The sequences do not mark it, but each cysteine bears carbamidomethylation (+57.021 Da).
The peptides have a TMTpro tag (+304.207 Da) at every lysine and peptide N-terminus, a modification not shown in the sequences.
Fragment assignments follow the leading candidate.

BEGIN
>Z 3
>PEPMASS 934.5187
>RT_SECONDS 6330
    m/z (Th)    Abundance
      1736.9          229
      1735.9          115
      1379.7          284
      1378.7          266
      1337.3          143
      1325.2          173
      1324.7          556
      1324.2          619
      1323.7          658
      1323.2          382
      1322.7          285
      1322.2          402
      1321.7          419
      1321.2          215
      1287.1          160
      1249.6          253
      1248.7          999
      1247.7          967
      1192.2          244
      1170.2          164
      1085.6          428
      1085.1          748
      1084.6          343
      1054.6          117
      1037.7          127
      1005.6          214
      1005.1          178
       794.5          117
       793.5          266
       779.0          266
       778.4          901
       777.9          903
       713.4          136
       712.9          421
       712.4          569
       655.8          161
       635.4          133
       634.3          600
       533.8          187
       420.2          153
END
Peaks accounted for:
* 793.5 = y7
* 1037.7 = y9 +ED
* 1247.7 = y11 +PI
* 1378.7 = y12 +M
* 1735.9 = y15 +PFL
* 1085.1 = y16²⁺ +K
* 420.2 = b1 +D
* 634.3 = b3 +VD
* 533.8 = b4²⁺ +K
* 655.8 = b6²⁺ +PF
* 712.4 = b7²⁺ +L
* 777.9 = b8²⁺ +M
* 1005.1 = b12²⁺
* 1054.6 = b13²⁺ +V
* 635.4 = b3 M+1
* 794.5 = y7 M+1
* 1379.7 = y12 M+1
Best match: DVDKPFLMPIEDVFTITGR (confidence 99%)
Calculated mass: 2800.5330 Da | Explained intensity: 41% | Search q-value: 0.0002 | Protein: Elongation factor Tu (tuf, A0A291QDM5)

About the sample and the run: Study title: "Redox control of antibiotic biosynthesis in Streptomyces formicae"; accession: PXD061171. Species of origin: Streptomyces formicae. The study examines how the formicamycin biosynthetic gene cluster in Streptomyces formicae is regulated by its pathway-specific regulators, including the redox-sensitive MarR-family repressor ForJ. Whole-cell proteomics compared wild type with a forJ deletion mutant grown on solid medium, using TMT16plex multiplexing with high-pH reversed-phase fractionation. Recorded for this sample: material: whole-cell biomass; medium: SFM agar; time: 5 days growth. Proteins were digested with trypsin. Fragmentation was carried out by CID, with Orbitrap Eclipse as the instrument. MS2 resolution: low (0.5 m/z tolerance).